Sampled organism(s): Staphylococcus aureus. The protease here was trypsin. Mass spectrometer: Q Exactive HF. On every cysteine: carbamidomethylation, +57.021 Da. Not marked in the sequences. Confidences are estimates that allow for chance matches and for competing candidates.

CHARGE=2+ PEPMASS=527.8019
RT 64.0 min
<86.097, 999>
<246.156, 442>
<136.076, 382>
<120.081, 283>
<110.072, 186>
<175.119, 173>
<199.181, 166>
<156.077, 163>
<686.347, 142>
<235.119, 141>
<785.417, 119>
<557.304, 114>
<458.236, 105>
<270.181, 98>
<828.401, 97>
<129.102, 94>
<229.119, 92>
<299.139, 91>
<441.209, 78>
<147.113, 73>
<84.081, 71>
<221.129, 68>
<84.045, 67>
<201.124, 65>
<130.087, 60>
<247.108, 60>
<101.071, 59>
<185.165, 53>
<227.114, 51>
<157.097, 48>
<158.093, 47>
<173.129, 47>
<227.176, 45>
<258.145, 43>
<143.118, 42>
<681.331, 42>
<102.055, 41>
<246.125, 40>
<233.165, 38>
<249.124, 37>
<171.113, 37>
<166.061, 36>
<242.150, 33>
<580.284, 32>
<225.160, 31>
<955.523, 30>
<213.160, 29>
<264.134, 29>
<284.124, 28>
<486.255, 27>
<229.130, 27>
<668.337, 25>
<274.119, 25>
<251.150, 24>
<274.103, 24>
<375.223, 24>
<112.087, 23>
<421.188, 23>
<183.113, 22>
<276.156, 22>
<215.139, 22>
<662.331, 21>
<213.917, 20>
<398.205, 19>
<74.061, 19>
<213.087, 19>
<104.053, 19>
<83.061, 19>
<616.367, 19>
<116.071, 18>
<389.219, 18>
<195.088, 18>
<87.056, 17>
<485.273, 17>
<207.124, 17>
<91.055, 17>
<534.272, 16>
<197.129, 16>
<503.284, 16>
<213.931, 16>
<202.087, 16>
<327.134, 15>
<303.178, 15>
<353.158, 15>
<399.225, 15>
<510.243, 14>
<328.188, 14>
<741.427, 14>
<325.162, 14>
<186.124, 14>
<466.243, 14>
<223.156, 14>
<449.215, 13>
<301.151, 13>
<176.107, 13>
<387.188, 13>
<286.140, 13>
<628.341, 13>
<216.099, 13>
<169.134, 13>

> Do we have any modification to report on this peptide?
No, none.

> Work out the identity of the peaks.
175.119 → y1+ +R
246.156 → y2+ +A
458.236 → y4+ +PD
557.304 → y5+ +V
686.347 → y6+ +E
785.417 → y7+ +V
955.523 → y9+ +GI
157.097 → b2+ +VG
270.181 → b3+ +I
158.093 → y1-NH3+
229.130 → y2-NH3+
441.209 → y4-NH3+
668.337 → y6-H2O+
129.102 → a2+
143.118 → int GI-CO
169.134 → int VP-CO
171.113 → int GI
185.165 → int IV-CO
197.129 → int VP
201.124 → int VE-CO
213.087 → int PD
213.160 → int IV
229.119 → int VE
284.124 → int PDA
328.188 → int VEV
399.225 → int GIVE
84.045 → immonium E-H2O
86.097 → immonium L/I
102.055 → immonium E
112.087 → immonium R-NH3

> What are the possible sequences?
{"VGIVEVPDAR": "fairly high, 90%"}

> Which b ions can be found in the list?
b2 and b3.